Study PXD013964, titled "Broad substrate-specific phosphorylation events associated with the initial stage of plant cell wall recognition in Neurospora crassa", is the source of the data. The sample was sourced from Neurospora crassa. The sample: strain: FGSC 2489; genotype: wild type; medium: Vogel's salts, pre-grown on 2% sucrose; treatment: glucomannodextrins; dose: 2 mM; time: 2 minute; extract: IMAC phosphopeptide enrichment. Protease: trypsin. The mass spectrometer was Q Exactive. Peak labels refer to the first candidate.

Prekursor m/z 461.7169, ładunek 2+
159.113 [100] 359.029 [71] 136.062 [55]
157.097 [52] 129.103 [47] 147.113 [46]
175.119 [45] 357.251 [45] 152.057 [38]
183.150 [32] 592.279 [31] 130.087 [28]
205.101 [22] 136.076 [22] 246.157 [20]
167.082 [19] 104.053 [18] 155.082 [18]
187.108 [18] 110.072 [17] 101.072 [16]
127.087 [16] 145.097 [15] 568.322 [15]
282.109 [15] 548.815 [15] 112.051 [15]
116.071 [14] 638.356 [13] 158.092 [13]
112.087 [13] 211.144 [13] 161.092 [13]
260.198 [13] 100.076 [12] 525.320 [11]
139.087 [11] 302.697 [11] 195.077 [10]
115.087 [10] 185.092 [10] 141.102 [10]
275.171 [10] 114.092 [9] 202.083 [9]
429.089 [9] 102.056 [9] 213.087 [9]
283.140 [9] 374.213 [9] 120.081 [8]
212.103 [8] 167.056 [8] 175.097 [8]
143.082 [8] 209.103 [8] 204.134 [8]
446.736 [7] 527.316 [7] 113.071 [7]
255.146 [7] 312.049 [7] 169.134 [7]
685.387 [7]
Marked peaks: 159.113: a2, 129.103: y1-H2O, 147.113: y1, 357.251: y3, 130.087: y1-NH3, 187.108: b2, 638.356: y6-H3PO4, 260.198: y2
First choice: SVS[Phospho]PDPIK
Match probability: 98%
Molecular formula: C37H64N9O16P
Precursor error: -1.8 ppm
Cleavages seen: 4 of 7
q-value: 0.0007
Protein's organism: Neurospora crassa
Observed mass: 921.419 Da
Order not shown by the fragments: S1-V2, S3-D5